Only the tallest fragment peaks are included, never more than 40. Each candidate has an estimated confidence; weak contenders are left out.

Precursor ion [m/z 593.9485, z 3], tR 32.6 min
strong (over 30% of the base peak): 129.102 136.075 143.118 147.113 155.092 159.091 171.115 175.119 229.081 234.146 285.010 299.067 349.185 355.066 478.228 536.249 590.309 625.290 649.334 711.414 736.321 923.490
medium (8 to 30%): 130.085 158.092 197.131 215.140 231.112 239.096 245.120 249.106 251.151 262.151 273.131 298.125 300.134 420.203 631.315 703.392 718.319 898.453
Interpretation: (ac)-ADAVHLFSGSQFESSR - fairly confident
Modifications: acetylation on the N-terminus
Chemical formula: C77H114N22O27
Monoisotopic mass: 1778.8224 Da
Protein match: Disintegrin and metalloproteinase domain-containing protein 22 (Adam22, Q9R1V6)
Location: 322-337
Precursor neutral mass: 1778.824 Da
What each peak is: y5 625.29 | y3 349.19 | y4 478.23 | b5 536.25 | y1 175.12 | y6-NH3 736.32 | b6 649.33 | b2 229.08 | y2 262.15 | y1-NH3 158.09 | b6-H2O 631.32

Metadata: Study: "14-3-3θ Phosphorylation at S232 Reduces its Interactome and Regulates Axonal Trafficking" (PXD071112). Sampled organism(s): Mus musculus. Sample details: material: cerebral cortex; genotype: 14-3-3θ S232D knock-in; sex: male; time: 3 months of age; extract: anti-14-3-3θ immunoprecipitation. Proteins were digested with trypsin. Run on LTQ Orbitrap Velos, fragmented with HCD.